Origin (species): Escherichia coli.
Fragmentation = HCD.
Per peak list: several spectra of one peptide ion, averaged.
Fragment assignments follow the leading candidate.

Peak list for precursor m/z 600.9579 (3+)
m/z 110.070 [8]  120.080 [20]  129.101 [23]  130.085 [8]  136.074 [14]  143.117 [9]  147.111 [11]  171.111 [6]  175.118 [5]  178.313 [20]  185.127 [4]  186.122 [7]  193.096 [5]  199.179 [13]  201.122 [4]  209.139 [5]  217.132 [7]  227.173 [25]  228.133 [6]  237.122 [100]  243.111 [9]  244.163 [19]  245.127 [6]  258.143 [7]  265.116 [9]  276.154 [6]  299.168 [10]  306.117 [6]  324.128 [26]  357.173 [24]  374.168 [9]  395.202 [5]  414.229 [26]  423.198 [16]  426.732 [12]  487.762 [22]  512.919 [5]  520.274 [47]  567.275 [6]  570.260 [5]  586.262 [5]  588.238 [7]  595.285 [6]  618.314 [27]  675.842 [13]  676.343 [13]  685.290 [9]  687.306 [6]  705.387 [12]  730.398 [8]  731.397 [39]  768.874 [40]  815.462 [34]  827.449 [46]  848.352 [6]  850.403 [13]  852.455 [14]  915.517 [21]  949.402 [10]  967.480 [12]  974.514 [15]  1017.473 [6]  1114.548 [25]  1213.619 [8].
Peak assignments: 147.111 (y1 +K); 276.154 (y2 +E); 520.274 (y4 +PF); 705.387 (y6 +GK); 852.455 (y7 +F); 426.732 (y7^2); 967.480 (y8 +D); 1114.548 (y9 +F); 1213.619 (y10 +V); 675.842 (y11^2 +H); 768.874 (y13^2 +GE); 512.919 (y13^3); 850.403 (y14^2 +Y); 567.275 (y14^3); 265.116 (b2 +TY); 588.238 (b5 +GEH); 687.306 (b6 +V); 949.402 (b8 +FD); 129.101 (y1-18); 130.085 (y1-17); 258.143 (y2-18); 237.122 (a2); 186.122 (internal GK); 217.132 (internal PF-28); 245.127 (internal PF); 306.117 (internal GEH-18); 324.128 (internal GEH); 374.168 (internal PFE); 423.198 (internal GEHV); 110.070 (imm. H); 120.080 (imm. F); 136.074 (imm. Y); 676.343 (y11^2+i)
Leading candidate: TYGEHVFDFGKPFEK
How sure: 99%
Other possibilities: n/a
Mods: none | Formula: C86H117N19O24 | Share of listed intensity explained: 54% | Bonds covered: 11 of 14 | Taxon: Escherichia coli | Stretches of unproven order: G3-E4, G10-K11, P12-F13